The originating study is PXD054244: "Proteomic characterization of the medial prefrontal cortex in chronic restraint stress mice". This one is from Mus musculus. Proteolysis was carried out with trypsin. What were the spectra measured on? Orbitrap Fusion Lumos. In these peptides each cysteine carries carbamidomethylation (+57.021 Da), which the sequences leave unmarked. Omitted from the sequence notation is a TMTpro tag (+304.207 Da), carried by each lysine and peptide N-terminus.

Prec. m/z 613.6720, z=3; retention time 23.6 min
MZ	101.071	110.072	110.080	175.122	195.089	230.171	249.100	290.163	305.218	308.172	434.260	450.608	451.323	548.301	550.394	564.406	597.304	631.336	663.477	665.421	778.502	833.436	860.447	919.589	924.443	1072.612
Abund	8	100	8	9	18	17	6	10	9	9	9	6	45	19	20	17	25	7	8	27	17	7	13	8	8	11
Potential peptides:
  ENM[Oxidation]TQHLDVK (0.99)
PTMs: oxidation on M3
Elemental formula: C66[13C]14H133N17[15N]4O25S
Bond coverage: 7 of 9
Protein match: Calcium-transporting ATPase (Atp2b4, E9Q828)
Position in protein: 1122-1131
Taxon: Mus musculus
Precursor neutral mass: 1837.994 Da
Peak identities: 451.323 -> y1 | 550.394 -> y2 | 665.421 -> y3 | 778.502 -> y4 | 434.260 -> b1 | 548.301 -> b2 | 924.443 -> b5 | 631.336 -> b3-CH4SO | 860.447 -> b5-CH4SO | 101.071 -> imm. Q | 110.072 -> imm. H | 305.218 -> cleaved tag